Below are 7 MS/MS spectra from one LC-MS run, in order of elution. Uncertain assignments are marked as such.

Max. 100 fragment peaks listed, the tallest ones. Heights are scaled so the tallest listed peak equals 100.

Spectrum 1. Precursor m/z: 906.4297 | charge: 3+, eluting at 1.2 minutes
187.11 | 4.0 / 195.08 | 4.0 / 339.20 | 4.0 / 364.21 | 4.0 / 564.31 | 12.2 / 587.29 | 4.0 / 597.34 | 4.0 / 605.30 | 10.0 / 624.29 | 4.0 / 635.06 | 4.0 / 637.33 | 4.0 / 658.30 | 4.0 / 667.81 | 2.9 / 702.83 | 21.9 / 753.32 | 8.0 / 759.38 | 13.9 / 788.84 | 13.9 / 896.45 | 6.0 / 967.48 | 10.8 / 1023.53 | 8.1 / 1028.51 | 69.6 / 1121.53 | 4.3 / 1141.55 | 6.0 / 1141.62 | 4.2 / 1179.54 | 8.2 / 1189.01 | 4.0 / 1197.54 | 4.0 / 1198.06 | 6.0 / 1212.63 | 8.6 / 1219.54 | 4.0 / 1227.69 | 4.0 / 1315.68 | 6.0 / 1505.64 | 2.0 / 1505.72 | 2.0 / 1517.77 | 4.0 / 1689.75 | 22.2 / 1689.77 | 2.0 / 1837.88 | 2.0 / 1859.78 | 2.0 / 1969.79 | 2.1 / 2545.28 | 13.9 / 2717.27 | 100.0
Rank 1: SRPRTSENVLASSKDTT[+79.9663]PQNYER isolated at M+1
Reliability: very low
Runners-up: SRPRTSENVLASSKDT[+79.9663]TPQNYER isolated at M+1 - very low; SRPRTSENVLASS[+79.9663]KDTTPQNYER isolated at M+1 - very low
The doubt is over which residue is modified.
Fragment ions, taking the likeliest candidate: y12 2+ 753.32, y13 2+ 788.84, y17-H3PO4 2+ 967.48, y20-H2O 2+ 1179.54, b21-H2O 2+ 1198.06, y12 1505.64, y14 1689.75

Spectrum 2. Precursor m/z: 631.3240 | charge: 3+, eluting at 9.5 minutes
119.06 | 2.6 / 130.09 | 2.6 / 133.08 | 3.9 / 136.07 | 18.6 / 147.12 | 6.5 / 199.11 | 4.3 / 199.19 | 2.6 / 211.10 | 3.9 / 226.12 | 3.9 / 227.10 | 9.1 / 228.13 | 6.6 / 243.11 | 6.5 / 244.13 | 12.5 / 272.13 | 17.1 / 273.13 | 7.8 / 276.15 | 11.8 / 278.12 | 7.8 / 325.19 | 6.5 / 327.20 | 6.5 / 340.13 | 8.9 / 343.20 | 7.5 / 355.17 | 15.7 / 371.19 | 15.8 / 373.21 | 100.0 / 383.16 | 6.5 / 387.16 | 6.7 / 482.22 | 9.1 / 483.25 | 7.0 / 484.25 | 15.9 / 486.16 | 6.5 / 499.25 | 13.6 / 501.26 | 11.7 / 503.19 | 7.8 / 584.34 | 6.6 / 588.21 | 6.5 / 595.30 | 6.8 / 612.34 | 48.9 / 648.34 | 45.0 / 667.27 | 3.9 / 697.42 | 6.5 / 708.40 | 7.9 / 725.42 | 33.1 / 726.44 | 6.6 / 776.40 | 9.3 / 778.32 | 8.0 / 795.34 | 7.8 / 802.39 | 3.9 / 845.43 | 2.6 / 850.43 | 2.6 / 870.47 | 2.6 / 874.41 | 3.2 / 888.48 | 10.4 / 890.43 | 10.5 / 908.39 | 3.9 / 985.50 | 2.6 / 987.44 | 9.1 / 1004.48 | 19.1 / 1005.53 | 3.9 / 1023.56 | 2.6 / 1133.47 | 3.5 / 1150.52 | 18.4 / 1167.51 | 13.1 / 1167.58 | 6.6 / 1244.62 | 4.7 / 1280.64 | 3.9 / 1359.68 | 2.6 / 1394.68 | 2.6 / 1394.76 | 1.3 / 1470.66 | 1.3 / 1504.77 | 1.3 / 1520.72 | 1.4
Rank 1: N[+0.9840]GVVQLIYNNQFQPEK
Reliability: high
Runners-up: none close
Fragment ions: Imm-Y 136.07, internal PE-CO 199.11, internal QP 226.12, internal PE 227.10, internal VQ 228.13, internal NQ 243.11, a3 244.13, y2 276.15, internal VVQ 327.20, a4 343.20, b4 371.19, y3 373.21, b5-NH3 482.22, y4-H2O 483.25, b5 499.25, y4 501.26, a6 584.34, b6-NH3 595.30, b6 612.34, y5 648.34, a7 697.42, b7-NH3 708.40, b7 725.42, y6 776.40, b8-H2O 870.47, b8 888.48, y7 890.43, b9-NH3 985.50, y8-NH3 987.44, y8 1004.48, y9-NH3 1150.52, b11 1244.62, y10 1280.64, y12-NH3 1504.77

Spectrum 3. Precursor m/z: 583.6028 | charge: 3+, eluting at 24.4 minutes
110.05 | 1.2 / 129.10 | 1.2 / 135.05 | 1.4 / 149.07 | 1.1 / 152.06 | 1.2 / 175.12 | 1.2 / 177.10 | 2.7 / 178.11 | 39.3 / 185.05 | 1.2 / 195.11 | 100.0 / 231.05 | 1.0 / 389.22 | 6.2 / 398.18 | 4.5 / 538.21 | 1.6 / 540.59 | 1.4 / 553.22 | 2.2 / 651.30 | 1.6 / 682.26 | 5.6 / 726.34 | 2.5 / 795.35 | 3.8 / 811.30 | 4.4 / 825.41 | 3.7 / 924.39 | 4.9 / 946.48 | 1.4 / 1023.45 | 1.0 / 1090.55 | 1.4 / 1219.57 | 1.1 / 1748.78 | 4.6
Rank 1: DDNGKPVVLEC[+305.0682]VR
Reliability: low
Runners-up: none close
Fragment ions: y1 175.12, y3 682.26, b7 726.34, y4 811.30, b8 825.41, y5 924.39, y6 1023.45, y8 1219.57, parent 1748.78

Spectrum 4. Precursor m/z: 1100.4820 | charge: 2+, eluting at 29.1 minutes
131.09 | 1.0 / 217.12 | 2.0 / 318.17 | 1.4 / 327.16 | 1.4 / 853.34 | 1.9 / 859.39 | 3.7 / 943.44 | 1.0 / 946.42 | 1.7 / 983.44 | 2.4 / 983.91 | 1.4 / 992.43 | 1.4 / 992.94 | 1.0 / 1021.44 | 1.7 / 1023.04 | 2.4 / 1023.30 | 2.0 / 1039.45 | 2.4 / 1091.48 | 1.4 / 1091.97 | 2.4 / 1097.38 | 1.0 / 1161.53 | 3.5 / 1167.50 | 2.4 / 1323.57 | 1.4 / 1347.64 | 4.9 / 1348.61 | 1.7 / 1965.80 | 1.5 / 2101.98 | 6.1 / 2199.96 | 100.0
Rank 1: TVGS[+79.9663]SNNISVQSSPSHGYTPT
Reliability: low
Runners-up: TVGSS[+79.9663]NNISVQSSPSHGYTPT - very low; T[+79.9663]VGSSNNISVQSSPSHGYTPT - very low
The doubt is over which residue is modified.
Fragment ions, taking the likeliest candidate: y2 217.12, y3 318.17, b4-H3PO4 327.16, b8 853.34, y8 859.39, b19-H3PO4 2+ 943.44, y9 946.42, b19-H2O 2+ 983.44, b19-NH3 2+ 983.91, b19 2+ 992.43, b10-H2O 1021.44, b10 1039.45, parent-H2O 2+ 1091.48, parent-NH3 2+ 1091.97, y11 1161.53, b11 1167.50, b13-H2O 1323.57, y13 1347.64, b19-H2O 1965.80, parent 2199.96

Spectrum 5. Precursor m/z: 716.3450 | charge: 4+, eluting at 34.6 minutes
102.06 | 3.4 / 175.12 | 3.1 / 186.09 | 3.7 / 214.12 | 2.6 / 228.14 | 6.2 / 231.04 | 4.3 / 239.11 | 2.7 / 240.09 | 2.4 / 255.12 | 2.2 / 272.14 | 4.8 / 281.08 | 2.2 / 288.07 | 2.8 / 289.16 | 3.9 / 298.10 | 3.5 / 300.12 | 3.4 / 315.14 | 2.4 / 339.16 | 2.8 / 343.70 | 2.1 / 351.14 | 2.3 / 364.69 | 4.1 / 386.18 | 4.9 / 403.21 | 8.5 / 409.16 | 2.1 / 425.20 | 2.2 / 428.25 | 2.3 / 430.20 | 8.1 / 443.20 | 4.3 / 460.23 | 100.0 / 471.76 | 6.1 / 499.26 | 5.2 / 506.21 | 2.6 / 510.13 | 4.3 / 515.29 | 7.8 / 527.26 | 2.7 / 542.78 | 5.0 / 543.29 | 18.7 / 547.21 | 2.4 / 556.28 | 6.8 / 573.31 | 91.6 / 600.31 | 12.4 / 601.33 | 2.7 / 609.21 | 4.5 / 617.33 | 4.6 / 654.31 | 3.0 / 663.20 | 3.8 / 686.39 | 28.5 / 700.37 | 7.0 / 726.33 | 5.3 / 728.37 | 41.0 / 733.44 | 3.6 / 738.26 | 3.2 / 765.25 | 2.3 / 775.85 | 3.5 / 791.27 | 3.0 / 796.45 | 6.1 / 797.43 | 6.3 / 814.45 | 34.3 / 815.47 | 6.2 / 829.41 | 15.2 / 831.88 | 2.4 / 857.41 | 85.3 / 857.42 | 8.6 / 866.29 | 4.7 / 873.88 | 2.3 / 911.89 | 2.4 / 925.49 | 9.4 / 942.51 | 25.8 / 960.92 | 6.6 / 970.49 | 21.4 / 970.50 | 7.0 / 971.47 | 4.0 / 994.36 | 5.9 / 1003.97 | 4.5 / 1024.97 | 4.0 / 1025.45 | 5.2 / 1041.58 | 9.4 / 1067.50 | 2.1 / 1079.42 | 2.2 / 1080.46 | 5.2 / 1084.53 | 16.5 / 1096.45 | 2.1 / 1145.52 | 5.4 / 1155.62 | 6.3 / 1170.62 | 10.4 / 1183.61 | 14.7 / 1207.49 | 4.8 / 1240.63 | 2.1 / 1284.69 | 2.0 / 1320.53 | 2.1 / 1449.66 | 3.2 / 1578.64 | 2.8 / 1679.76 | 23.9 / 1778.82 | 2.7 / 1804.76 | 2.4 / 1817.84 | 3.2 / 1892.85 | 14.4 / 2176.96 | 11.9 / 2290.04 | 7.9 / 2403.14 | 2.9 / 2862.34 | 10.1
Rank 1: GRDTLGQEINVTC[+305.0682]EVQQLLGNNR
Reliability: fairly high
Runners-up: none close
Fragment ions: y1 175.12, internal NV 214.12, y2-NH3 272.14, y2 289.16, y6 2+ 343.70, b7 2+ 364.69, y3-NH3 386.18, y3 403.21, internal INVT 428.25, b4 430.20, y4-NH3 443.20, y4 460.23, y8 2+ 471.76, a5 515.29, b10 2+ 542.78, b5 543.29, y5-NH3 556.28, y5 573.31, b6 600.31, y6 686.39, a7 700.37, b7 728.37, y7-NH3 797.43, y7 814.45, a8 829.41, y12-NH3 2+ 831.88, b8 857.41, y8-NH3 925.49, y8 942.51, b15 2+ 960.92, b9 970.50, b16 2+ 1024.97, y9 1041.58, b10-NH3 1067.50, b17-NH3 2+ 1080.46, b10 1084.53, b18 2+ 1145.52, y10 1170.62, b11 1183.61, y12 1679.76, y13 1778.82, b14-NH3 1804.76, y14 1892.85, b17 2176.96, b18 2290.04, b19 2403.14, parent 2862.34

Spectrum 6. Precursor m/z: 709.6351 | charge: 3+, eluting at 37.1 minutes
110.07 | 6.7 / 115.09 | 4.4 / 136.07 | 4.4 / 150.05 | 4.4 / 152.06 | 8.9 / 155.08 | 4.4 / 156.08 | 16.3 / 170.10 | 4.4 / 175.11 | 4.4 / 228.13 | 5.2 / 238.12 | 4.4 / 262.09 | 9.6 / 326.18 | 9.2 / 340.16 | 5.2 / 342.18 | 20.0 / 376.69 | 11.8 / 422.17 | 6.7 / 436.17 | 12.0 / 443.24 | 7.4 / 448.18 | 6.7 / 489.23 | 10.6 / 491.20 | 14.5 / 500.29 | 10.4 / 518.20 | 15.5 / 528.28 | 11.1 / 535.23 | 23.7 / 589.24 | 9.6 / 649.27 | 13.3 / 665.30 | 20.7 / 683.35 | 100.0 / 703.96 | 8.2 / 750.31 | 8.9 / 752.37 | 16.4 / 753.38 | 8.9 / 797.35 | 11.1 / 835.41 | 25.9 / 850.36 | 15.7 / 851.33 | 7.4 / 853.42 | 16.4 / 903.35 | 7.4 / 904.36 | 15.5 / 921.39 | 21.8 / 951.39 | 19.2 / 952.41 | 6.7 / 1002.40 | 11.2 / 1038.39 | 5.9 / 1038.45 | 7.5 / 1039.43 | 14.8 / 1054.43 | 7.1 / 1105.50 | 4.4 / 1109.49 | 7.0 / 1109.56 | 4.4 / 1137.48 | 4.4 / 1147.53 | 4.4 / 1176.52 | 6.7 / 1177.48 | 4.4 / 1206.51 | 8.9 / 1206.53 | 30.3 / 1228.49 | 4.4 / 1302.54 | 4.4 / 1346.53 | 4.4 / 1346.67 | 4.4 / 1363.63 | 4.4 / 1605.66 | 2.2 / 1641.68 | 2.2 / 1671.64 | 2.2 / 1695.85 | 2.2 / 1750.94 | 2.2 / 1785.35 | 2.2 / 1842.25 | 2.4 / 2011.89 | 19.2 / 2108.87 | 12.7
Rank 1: SSM[+15.9949]NVNTGGGPASTS[+79.9663]PPYGIH
Reliability: fairly high
Runners-up: none close
Fragment ions: Imm-H 110.07, internal GP 155.08, internal M[+15.9949]N 262.09, y3 326.18, y6 2+ 342.18, y7-H3PO4 2+ 376.69, b5-NH3 518.20, b5 535.23, b6 649.27, y6 683.35, parent-NH3 3+ 703.96, b7 750.31, y7-H3PO4 752.37, y7 850.36, y8-H3PO4 853.42, b10-H2O 903.35, b10-NH3 904.36, b10 921.39, y8 951.39, y9 1038.45, y10 1109.49, b13 1176.52, y11 1206.51, y13-H2O 1302.54

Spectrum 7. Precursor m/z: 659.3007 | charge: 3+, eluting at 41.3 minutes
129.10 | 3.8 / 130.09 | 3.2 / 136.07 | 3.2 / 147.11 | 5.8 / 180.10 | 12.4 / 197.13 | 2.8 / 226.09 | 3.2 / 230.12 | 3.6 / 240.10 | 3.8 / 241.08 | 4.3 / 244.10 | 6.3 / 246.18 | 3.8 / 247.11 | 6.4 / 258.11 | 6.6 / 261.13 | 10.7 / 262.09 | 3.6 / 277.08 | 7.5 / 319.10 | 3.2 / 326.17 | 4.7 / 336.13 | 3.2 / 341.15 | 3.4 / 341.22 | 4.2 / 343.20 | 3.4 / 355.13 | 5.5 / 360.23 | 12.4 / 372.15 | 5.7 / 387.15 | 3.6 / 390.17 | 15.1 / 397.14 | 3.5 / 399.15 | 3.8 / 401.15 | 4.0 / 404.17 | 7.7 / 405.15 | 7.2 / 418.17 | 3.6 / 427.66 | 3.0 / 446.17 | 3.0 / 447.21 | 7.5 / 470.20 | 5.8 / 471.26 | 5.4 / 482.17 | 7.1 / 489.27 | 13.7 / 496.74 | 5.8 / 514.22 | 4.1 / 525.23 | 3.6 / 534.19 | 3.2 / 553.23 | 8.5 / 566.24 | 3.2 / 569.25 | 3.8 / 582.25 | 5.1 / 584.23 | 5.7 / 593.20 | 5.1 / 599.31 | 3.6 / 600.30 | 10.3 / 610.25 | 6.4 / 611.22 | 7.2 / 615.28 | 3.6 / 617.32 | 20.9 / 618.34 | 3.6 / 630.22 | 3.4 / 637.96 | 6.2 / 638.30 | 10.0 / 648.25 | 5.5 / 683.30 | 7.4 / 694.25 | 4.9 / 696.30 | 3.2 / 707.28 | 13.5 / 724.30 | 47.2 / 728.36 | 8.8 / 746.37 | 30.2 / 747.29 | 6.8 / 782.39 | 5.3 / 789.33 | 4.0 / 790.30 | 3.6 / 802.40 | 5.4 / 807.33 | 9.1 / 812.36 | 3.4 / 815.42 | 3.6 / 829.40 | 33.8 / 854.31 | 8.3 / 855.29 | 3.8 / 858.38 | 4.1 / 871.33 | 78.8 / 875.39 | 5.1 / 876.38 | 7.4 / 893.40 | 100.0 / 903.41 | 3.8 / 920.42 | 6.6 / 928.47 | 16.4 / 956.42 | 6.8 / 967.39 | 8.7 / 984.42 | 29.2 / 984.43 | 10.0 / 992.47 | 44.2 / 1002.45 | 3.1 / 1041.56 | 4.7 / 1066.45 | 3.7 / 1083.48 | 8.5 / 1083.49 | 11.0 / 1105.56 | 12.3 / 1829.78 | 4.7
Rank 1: LM[+31.9898]EYGNMLVM[+15.9949]EQENVK
Reliability: low
Runners-up: LMEYGNM[+31.9898]LVM[+15.9949]EQENVK - very low
The doubt is over which residue is modified.
Fragment ions, taking the likeliest candidate: y1-H2O 129.10, y1-NH3 130.09, Imm-Y 136.07, y1 147.11, y2 246.18, internal VM[+15.9949] 247.11, internal EQ 258.11, internal M[+15.9949]E 277.08, y3-NH3 343.20, y3 360.23, internal QEN 372.15, internal EQE 387.15, y7 2+ 447.21, y4-H2O 471.26, y4 489.27, y8 2+ 496.74, internal M[+15.9949]EQE 534.19, y5-H2O 599.31, y5-NH3 600.30, y5 617.32, y6-H2O 728.36, y6 746.37, y7-CH4SO 829.40, b7-NH3 854.31, b7 871.33, y7-H2O 875.39, y7-NH3 876.38, y7 893.40, y8-CH4SO 928.47, a8 956.42, b8-NH3 967.39, b8 984.42, y8 992.47, y9-CH4SO 1041.56, b9-NH3 1066.45, b9 1083.48, y9 1105.56, b15 1829.78

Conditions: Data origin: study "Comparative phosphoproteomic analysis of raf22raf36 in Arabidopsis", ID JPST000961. Species sampled: Arabidopsis thaliana. Phosphopeptide-enriched protein digests from Arabidopsis plants analysed by LC-MS/MS on a TripleTOF 5600. enzyme=trypsin. Recorded on TripleTOF 5600.